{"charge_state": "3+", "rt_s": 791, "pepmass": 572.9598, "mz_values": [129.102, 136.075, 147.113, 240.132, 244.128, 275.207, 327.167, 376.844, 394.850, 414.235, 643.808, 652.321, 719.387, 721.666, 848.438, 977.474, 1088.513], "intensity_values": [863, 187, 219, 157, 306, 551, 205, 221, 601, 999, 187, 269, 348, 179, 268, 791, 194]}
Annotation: 147.113 = y1 +K, 275.207 = y2 +K, 719.387 = y6, 848.438 = y7 +E, 977.474 = y8 +E, 652.321 = y11++ +PTQ, 244.128 = b2 +KD, 414.235 = b4 +AV, 129.102 = y1-H2O, 1088.513 = y9-NH3, 643.808 = y11-NH3++, 327.167 = internal PTQ
Call: KDAVPTQEESDLEKK
Conf.: firm, 99%
Calculated monoisotopic mass: 1715.8578 Da; Mass error: -0.1 ppm; Matched intensity: 79%; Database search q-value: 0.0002; Precursor neutral mass: 1715.858 Da; Order not fixed by the main ion series: K1-D2, A3-V4, P5-Q7, S10-E13

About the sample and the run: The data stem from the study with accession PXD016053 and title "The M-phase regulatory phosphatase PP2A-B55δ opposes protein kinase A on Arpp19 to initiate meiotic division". Sample source (organism): Xenopus laevis. Digestion: trypsin. Data acquired on Q Exactive Plus.